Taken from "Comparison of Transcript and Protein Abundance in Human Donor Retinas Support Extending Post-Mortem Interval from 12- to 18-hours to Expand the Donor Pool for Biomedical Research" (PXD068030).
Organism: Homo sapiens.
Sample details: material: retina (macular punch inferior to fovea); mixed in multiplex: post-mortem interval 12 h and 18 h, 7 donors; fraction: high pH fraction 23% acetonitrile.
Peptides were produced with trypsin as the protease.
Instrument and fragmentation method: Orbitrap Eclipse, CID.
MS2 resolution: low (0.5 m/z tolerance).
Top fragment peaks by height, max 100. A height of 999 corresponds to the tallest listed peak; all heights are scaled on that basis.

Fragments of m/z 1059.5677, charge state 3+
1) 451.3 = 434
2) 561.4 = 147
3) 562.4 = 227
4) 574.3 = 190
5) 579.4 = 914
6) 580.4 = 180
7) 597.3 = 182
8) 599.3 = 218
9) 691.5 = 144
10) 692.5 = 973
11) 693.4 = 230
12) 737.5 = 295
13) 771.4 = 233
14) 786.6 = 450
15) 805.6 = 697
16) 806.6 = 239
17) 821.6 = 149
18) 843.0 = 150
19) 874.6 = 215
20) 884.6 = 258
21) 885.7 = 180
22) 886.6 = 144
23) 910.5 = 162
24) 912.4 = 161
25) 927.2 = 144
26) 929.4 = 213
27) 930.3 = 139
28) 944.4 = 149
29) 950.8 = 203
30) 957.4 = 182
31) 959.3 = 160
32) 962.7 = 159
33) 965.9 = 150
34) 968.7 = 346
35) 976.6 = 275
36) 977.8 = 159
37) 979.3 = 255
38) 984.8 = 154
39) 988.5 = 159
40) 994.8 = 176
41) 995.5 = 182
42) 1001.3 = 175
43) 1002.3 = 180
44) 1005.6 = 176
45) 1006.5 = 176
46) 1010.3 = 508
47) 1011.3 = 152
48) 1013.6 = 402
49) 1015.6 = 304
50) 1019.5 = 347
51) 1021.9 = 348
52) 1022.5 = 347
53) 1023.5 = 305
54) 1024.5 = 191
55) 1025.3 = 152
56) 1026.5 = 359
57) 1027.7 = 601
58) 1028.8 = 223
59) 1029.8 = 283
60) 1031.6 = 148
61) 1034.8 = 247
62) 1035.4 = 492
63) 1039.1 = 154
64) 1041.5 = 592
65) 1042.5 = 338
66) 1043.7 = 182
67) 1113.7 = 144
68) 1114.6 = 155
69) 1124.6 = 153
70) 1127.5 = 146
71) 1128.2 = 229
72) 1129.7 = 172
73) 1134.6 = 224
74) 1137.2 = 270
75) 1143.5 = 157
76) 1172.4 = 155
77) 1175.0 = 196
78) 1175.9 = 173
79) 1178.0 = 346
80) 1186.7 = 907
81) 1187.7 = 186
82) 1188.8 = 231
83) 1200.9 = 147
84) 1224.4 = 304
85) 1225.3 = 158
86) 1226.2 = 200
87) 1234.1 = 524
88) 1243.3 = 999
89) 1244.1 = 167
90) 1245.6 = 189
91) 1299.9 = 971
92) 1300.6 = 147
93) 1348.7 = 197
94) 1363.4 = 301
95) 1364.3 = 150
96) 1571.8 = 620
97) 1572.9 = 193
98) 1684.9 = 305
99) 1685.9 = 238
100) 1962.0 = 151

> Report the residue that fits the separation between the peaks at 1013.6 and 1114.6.
The interval measures 101.0 and matches threonine (T), residue mass 101.0.

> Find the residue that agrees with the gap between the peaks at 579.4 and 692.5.
The residue matching the gap of 113.1 is leucine or isoleucine (L/I), residue mass 113.1.

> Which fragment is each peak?
ion	m/z
y1	451.3
y2	579.4
y3	692.5
y4	805.6
y6	1019.5
y7	1134.6
y14	1962.0
b3	574.3
b4	737.5
b5	884.6
b6	1013.6
b7	1114.6
b11	1571.8
b11^2	786.6
b12	1684.9
b12^2	843.0
b15^2	1021.9
b17^2	1137.2
b18^2	1186.7
b19^2	1243.3
b20^2	1299.9
y2-H2O	561.4
b6-H2O	995.5
b17-H2O^2	1128.2
b19-H2O^2	1234.1
y2 isotope	580.4
y3 isotope	693.4
y4 isotope	806.6
b5 isotope	885.7
b11 isotope	1572.9
b12 isotope	1685.9

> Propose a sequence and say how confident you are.
[+304.2071]-VVAYFETTDQILDNEDDVLIQK[+304.2071] (confidence 99%)

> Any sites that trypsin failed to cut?
Missed sites: 0.

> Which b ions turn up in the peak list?
b3, b4, b5, b6, b7, b11, b12, b15, b17, b18, b19 and b20.